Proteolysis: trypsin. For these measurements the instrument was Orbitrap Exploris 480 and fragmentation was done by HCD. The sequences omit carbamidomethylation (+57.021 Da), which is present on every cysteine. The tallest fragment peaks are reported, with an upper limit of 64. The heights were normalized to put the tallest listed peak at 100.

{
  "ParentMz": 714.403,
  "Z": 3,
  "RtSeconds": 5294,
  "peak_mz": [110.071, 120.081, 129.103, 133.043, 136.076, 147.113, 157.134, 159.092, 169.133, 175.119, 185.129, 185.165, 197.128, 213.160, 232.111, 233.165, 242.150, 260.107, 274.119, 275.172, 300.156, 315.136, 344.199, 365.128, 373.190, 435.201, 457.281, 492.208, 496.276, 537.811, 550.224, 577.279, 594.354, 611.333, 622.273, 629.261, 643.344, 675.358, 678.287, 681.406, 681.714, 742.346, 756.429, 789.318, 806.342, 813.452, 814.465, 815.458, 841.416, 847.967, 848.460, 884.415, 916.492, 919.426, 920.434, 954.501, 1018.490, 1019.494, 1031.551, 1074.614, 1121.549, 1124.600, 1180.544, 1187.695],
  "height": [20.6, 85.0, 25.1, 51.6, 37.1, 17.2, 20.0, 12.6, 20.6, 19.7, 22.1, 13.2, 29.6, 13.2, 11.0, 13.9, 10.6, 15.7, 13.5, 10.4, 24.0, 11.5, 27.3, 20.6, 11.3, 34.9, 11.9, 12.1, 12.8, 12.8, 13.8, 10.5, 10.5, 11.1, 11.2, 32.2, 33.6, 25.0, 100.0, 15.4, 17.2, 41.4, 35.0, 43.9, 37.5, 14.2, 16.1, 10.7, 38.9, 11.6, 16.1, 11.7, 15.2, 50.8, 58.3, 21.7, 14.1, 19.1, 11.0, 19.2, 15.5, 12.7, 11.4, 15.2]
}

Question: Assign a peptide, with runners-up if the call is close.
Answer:
  VPLHLLACLGLLVLHDSDR (almost certain, 99%)

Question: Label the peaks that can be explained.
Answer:
  133.04 imm(C(cam))
  742.35 y6
  841.42 y7
  629.26 y5
  197.13 b2
  954.50 y8
  110.07 imm(H)
  169.13 a2
  175.12 y1
  1074.61 b10
  916.49 y16++
  1187.70 b11
  537.81 b10++
  1124.60 y10
  492.21 y4
  847.97 y15++
  315.14 y5++
  611.33 y16+++
  594.35 b11++